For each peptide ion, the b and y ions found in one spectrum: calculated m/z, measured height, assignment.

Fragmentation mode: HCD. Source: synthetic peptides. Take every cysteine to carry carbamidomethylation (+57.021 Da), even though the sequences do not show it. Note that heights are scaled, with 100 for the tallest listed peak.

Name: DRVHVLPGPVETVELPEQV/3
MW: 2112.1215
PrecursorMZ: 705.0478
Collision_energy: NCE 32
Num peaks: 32
118.086 11 y1
246.145 33 y2
254.635 1 b4++
272.135 2 b2
304.169 3 b5++
360.711 5 b6++
371.204 5 b3
375.187 3 y3
437.748 9 b8++
472.240 47 y4
508.263 11 b4
535.809 16 b10++
585.324 6 y5
600.330 30 b11++
607.331 31 b5
650.854 48 b12++
700.388 18 b13++
720.415 87 b6
764.910 100 b14++
813.435 1 y7
817.468 3 b7
821.452 27 b15++
869.978 2 b16++
874.489 8 b8
934.499 4 b17++
998.529 1 b18++
999.555 1 y18++
1070.611 5 b10
1199.653 4 b11
1300.701 2 b12
1399.769 1 b13
1528.812 2 b14

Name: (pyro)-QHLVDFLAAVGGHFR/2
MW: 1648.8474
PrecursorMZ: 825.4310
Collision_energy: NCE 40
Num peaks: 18
175.119 6 y1
249.098 100 b2
322.187 3 y2
362.182 47 b3
459.246 1 y3
461.251 7 b4
516.268 2 y4
573.289 9 y5
576.278 31 b5
672.358 6 y6
723.346 5 b6
743.395 10 y7
814.432 20 y8
927.516 12 y9
1074.584 15 y10
1189.611 18 y11
1288.680 8 y12
1401.764 3 y13

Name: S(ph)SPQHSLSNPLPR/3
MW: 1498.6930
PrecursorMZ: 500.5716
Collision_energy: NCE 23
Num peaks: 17
175.119 2 y1
241.658 49 y4++
272.172 18 y2
298.679 9 y5++
342.195 5 y6++
385.256 7 y3
409.166 2 b7++
482.309 100 y4
510.783 4 y9++
574.812 4 y10++
596.352 15 y5
623.339 44 y11++
666.855 9 y12++
683.383 17 y6
817.324 6 b7
904.356 3 b8
1018.399 7 b9

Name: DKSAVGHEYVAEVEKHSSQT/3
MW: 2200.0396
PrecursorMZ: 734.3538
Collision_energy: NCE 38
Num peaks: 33
120.066 28 y1
244.129 91 b2
248.124 16 y2
331.161 37 b3
335.156 4 y3
348.177 52 b7++
402.198 28 b4
412.698 100 b8++
422.188 10 y4
494.230 72 b9++
501.267 15 b5
522.751 3 y9++
543.764 13 b10++
558.288 33 b6
559.247 98 y5
579.283 9 b11++
643.804 10 b12++
687.342 40 y6
693.338 4 b13++
695.347 34 b7
816.385 31 y7
822.387 4 y14++
824.390 42 b8
900.432 4 y16++
915.453 24 y8
979.466 10 y18++
987.453 24 b9
1044.496 24 y9
1086.521 9 b10
1115.533 28 y10
1157.559 7 b11
1214.601 9 y11
1286.601 6 b12

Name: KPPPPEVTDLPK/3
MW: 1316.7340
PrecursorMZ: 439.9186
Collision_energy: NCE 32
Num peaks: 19
147.113 10 y1
210.634 5 b4++
226.155 48 b2
244.166 100 y2
259.160 6 b5++
287.166 2 y5++
323.208 49 b3
357.250 21 y3
420.261 60 b4
449.748 4 y8++
472.277 15 y4
498.274 4 y9++
546.800 1 y10++
573.324 41 y5
646.356 37 b6
672.393 24 y6
745.424 3 b7
801.435 7 y7
898.488 5 y8

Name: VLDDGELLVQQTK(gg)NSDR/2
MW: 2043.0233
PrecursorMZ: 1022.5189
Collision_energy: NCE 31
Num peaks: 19
175.119 11 y1
213.160 8 b2
328.187 4 b3
377.178 10 y3
443.214 4 b4
491.221 20 y4
629.278 25 b6
708.384 3 y11++
733.359 13 y5
742.362 27 b7
834.406 24 y6
855.446 17 b8
916.443 5 y15++
954.514 6 b9
962.465 36 y7
1090.524 100 y8
1189.592 86 y9
1302.676 49 y10
1415.760 22 y11

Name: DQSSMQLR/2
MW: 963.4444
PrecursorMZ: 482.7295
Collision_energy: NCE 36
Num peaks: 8
175.119 22 y1
244.093 20 b2
288.203 13 y2
331.125 2 b3
416.262 18 y3
547.302 18 y4
634.334 35 y5
721.366 100 y6

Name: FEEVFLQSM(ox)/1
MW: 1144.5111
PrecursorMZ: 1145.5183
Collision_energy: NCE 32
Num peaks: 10
166.053 23 y1
253.085 73 y2
277.118 61 b2
381.144 24 y3
406.161 100 b3
494.228 22 y4
505.229 46 b4
641.296 12 y5
652.298 15 b5
765.382 8 b6

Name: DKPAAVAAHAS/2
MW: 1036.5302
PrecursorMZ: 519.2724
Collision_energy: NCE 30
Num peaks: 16
106.050 12 y1
177.087 16 y2
244.129 28 b2
314.146 17 y3
385.183 8 y4
397.711 77 y9++
431.233 13 b9++
456.220 11 y5
461.759 10 y10++
466.751 7 b10++
483.256 2 b5
555.289 10 y6
626.326 19 y7
697.363 14 y8
724.399 7 b8
794.416 100 y9

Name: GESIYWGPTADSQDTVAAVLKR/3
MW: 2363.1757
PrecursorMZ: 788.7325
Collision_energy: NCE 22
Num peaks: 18
175.119 1 y1
187.071 2 b2
274.103 6 b3
387.187 6 b4
416.298 1 y3
550.251 7 b5
651.854 2 y12++
657.441 2 y6
687.373 1 y13++
736.330 7 b6
786.423 40 y15++
793.352 4 b7
814.934 100 y16++
907.973 73 y17++
989.505 48 y18++
1046.047 3 y19++
1089.563 4 y20++
1187.674 1 y11

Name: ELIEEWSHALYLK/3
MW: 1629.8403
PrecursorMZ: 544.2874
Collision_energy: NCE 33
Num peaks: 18
147.113 66 y1
243.134 76 b2
260.197 47 y2
356.218 3 b3
372.724 18 y6++
416.240 21 y7++
423.260 32 y3
509.279 43 y8++
536.344 14 y4
573.801 45 y9++
607.381 28 y5
638.322 100 y10++
694.864 39 y11++
744.440 24 y6
831.472 39 y7
1017.552 20 y8
1146.594 12 y9
1275.637 3 y10

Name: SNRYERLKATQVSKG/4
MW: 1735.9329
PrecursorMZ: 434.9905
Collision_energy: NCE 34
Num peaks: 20
195.621 4 y4++
202.082 4 b2
204.134 58 y2
291.166 100 y3
358.183 11 b3
373.540 18 b9+++
390.235 63 y4
403.699 51 b6++
407.223 21 b10+++
449.909 7 b11+++
460.241 40 b7++
511.943 8 b13+++
518.293 11 y5
524.288 90 b8++
559.807 39 b9++
610.331 26 b10++
619.341 20 y6
650.289 9 b5
674.360 55 b11++
723.894 7 b12++

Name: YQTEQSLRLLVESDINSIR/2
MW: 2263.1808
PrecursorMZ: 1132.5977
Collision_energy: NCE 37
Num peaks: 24
175.119 53 y1
288.203 10 y2
292.129 30 b2
375.235 4 y3
393.177 12 b3
489.278 3 y4
602.362 100 y5
616.835 3 b10++
717.389 4 y6
764.446 3 y13++
804.421 27 y7
807.962 3 y14++
871.992 25 y15++
933.464 16 y8
1006.495 11 b8
1032.532 18 y9
1051.066 3 y18++
1119.579 3 b9
1145.616 16 y10
1232.663 4 b10
1258.700 23 y11
1331.732 5 b11
1460.774 9 b12
1662.833 48 b14

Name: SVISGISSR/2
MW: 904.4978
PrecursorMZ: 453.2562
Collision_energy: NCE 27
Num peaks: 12
175.119 1 y1
187.108 39 b2
262.151 1 y2
300.192 8 b3
349.183 8 y3
360.206 11 y7++
387.224 3 b4
444.245 2 b5
462.267 5 y4
519.289 37 y5
606.321 100 y6
719.405 84 y7